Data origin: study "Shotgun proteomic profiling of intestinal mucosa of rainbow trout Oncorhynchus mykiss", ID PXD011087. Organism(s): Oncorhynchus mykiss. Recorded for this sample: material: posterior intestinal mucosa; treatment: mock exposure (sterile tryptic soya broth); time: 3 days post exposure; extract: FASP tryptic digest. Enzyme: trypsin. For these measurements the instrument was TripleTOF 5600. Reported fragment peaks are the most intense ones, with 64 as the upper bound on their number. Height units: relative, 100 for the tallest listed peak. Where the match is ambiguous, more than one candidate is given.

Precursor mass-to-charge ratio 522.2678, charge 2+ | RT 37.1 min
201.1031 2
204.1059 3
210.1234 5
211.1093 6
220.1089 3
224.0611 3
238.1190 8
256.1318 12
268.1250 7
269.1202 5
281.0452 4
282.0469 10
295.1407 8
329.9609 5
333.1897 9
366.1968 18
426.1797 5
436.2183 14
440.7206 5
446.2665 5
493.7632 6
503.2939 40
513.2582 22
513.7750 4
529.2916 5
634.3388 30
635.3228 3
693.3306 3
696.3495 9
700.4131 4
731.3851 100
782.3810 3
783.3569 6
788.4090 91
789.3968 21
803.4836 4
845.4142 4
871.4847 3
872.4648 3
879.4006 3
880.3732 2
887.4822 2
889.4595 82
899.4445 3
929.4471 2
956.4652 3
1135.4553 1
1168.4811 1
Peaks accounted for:
238.1190  b_3-H2O
256.1318  b_3
295.1407  b_4-H2O
333.1897  y_3
366.1968  y_7++
436.2183  y_9-H2O++
446.2665  y_4
493.7632  y_10++
503.2939  y_5
513.2582  precursor-H2O++
634.3388  y_6
693.3306  b_8-H2O
731.3851  y_7
788.4090  y_8
889.4595  y_9
Putative IDs:
* GPTGPMGLTGR | 99%
Modified residues: none
Molecular formula: C43H74N14O14S
Theoretical neutral mass: 1042.5230 Da
Mass error: -1.8 ppm
Bonds covered: 8 of 10
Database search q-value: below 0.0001